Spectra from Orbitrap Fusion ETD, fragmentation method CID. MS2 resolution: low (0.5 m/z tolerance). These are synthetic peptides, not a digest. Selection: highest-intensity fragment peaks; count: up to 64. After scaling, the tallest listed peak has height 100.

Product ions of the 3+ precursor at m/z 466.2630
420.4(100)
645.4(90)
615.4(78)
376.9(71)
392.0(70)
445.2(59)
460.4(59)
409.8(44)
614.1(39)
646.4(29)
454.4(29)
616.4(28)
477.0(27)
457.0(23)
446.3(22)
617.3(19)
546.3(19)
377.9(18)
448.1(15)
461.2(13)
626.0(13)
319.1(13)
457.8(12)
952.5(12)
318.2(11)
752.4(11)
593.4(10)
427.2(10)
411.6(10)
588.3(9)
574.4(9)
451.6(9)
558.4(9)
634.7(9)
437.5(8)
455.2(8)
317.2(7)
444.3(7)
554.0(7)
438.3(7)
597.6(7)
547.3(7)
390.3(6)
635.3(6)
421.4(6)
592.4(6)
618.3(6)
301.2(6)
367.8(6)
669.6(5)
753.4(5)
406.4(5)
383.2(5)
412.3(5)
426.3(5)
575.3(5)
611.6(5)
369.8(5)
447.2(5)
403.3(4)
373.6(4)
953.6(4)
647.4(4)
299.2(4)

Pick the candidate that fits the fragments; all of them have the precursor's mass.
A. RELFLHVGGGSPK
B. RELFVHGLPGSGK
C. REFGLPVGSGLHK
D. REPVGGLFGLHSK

The peptide is RELFVHGLPGSGK (B). In terms of matched b and y ions, the counts are 9 for A, 15 for B, 3 for C and 4 for D.

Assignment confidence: confident, 99%
Assigned peaks:
* 376.9 = y8^2
* 392.0 = b6^2
* 420.4 = b7^2
* 426.3 = y9^2
* 427.2 = y5-H2O
* 445.2 = y5
* 446.3 = y5 13C
* 460.4 = precursor-H2O^3
* 477.0 = b8^2
* 546.3 = b4
* 554.0 = b10^2
* 558.4 = y6
* 597.6 = b11^2
* 615.4 = y7
* 616.4 = y7 13C
* 626.0 = b12^2
* 645.4 = b5
* 646.4 = b5 13C
* 752.4 = y8
* 753.4 = y8 13C
* 952.5 = b8
* 953.6 = b8 13C